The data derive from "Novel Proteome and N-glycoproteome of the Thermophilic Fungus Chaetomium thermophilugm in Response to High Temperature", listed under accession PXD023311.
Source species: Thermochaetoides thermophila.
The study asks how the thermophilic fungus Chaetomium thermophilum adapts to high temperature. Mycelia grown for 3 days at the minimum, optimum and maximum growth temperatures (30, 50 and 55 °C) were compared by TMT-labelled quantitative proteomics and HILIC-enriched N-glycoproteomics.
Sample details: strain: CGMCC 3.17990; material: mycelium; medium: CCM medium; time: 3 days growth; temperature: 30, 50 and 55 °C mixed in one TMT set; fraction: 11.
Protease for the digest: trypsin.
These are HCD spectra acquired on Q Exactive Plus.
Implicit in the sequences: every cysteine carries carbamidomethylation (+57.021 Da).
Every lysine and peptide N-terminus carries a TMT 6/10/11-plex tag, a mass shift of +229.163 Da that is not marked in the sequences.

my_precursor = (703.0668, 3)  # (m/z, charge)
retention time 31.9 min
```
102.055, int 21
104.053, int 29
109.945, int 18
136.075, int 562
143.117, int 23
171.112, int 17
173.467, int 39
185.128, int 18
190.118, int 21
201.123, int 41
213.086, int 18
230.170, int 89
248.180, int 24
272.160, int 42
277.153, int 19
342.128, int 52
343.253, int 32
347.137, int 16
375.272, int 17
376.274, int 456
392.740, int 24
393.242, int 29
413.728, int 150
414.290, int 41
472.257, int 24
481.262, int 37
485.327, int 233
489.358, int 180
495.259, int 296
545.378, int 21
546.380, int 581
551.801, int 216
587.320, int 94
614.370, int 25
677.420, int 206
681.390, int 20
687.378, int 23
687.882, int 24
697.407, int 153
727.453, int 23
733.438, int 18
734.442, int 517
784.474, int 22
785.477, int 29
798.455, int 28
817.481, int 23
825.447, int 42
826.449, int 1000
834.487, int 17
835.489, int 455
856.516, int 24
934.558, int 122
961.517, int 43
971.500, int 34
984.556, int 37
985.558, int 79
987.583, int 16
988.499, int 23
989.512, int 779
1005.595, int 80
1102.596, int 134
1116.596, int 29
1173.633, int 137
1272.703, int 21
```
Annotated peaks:
y1 +K 376.274
y2 +I 489.358
y3 +G 546.380
y4 +M 677.420
y5 +G 734.442
y6 +T 835.489
y7 +V 934.558
y8 +A 1005.595
b1 +I 343.253
b2 +A 414.290
b3 +A 485.327
b5 +PD 697.407
b6 +E 826.449
b7 +Y 989.512
b8 +L 1102.596
b9 +A 1173.633
b10 +V 1272.703
y6-18 817.481
y8-18 987.583
b7-18 971.500
a6 798.455
a7 961.517
internal AV-28 143.117
internal AV 171.112
internal LA 185.128
internal VT 201.123
internal PD 213.086
internal AVT 272.160
internal YL 277.153
internal PDE 342.128
internal TGMG 347.137
imm E 102.055
imm M 104.053
imm Y 136.075
intact tag 230.170
Best hit: IAAPDEYLAVTGMGIK (confidence 99%)
Modified residues: only the fixed ones
Elemental formula: C90[13C]8H161N19[15N]2O27S
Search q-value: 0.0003
Source protein: Band 7 domain-containing protein (CTHT_0019930, G0S372)
Species: Chaetomium thermophilum
Observed mass: 2106.179 Da
Order not fixed by the main ion series: P4-D5